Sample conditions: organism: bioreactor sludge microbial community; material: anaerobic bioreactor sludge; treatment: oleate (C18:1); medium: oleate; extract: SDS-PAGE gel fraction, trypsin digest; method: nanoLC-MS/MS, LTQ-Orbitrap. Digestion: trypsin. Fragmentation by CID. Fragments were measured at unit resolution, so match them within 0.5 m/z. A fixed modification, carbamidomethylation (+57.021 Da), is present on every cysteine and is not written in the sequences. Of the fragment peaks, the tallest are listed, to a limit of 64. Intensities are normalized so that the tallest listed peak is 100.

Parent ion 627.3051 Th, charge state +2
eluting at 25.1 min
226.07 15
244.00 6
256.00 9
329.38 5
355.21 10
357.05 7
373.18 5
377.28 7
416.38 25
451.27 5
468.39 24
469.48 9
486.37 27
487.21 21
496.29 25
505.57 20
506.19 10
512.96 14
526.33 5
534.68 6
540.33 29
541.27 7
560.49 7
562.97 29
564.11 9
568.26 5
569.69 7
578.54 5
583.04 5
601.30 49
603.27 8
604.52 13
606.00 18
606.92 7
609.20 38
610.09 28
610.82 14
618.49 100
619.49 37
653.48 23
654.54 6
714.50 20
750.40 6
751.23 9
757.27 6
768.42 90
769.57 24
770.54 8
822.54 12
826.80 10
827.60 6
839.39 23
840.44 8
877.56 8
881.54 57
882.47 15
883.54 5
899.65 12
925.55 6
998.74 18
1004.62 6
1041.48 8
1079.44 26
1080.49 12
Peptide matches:
#1 (+42.01)-SDKIDLYSDR [favoured]
#2 (+42.01)-SDKIDIYSDR [outside chance]
#3 SDK(+42.01)IDLYSDR [outside chance]
What each peak is, taking the likeliest candidate: [(355.21, "b3-H2O"), (373.18, "b3"), (377.28, "y3"), (468.39, "b4-H2O"), (469.48, "b4-H2O iso1"), (486.37, "b4"), (505.57, "y8^2+"), (540.33, "y4"), (541.27, "y4 iso1"), (562.97, "y9^2+"), (601.30, "b5"), (618.49, "p-H2O^2+"), (653.48, "y5"), (654.54, "y5 iso1"), (714.50, "b6"), (750.40, "y6-H2O"), (768.42, "y6"), (769.57, "y6 iso1"), (877.56, "b7"), (881.54, "y7"), (882.47, "y7 iso1"), (1079.44, "b9"), (1080.49, "b9 iso1")]